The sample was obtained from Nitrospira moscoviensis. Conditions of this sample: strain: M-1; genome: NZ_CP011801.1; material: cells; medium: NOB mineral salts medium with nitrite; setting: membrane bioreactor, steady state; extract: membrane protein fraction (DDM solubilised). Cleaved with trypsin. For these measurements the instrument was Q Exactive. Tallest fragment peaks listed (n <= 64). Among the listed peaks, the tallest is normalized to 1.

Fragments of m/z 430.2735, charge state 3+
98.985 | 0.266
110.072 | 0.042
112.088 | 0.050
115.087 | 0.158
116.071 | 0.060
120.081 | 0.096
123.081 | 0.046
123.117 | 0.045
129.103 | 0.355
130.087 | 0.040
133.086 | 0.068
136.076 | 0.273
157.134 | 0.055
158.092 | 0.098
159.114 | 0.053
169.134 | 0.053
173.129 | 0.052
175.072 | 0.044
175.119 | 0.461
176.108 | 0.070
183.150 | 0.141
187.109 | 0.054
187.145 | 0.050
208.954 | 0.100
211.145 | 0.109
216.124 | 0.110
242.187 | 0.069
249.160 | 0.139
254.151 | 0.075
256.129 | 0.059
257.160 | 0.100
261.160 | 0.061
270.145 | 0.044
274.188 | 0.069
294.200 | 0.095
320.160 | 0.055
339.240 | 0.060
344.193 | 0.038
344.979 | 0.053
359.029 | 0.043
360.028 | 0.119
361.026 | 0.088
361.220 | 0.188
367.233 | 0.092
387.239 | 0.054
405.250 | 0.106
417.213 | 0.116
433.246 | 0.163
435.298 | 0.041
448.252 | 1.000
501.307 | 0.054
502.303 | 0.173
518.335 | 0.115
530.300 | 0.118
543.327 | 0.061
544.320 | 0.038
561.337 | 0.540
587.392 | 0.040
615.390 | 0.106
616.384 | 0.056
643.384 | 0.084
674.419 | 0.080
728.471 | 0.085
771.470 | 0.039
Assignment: LKYIPLLSSVR (prob. 98%)
Modifications: none
Precursor error: +5.6 ppm
Explained intensity: 56%
Bonds covered: 9 of 10
Protein: Cell shape-determining protein MreC (NITMOv2_0869, A0A0K2G8W5)
Residues: 207-217
Protein's organism: Nitrospira moscoviensis
Observed mass: 1287.799 Da
Order taken from the database: L1-K2
Peaks accounted for: y4 = 448.252 | y5 = 561.337 | y1 = 175.119 | Imm-Y = 136.076 | y3 = 361.220 | int(KYIP) = 502.303 | int(IP-CO) = 183.150 | b4 = 518.335 | int(IP) = 211.145 | b3 = 405.250 | b5 = 615.390 | y2-NH3 = 257.160 | y1-NH3 = 158.092 | b6 = 728.471 | y6 = 674.419 | b2 = 242.187 | y2 = 274.188 | y5-H2O = 543.327 | int(SV) = 187.109 | b3-H2O = 387.239 | b4-NH3 = 501.307 | int(SV-CO) = 159.114 | Imm-R-NH3 = 112.088 | int(SS) = 175.072 | a5 = 587.392 | y7 = 771.470 | y3-NH3 = 344.193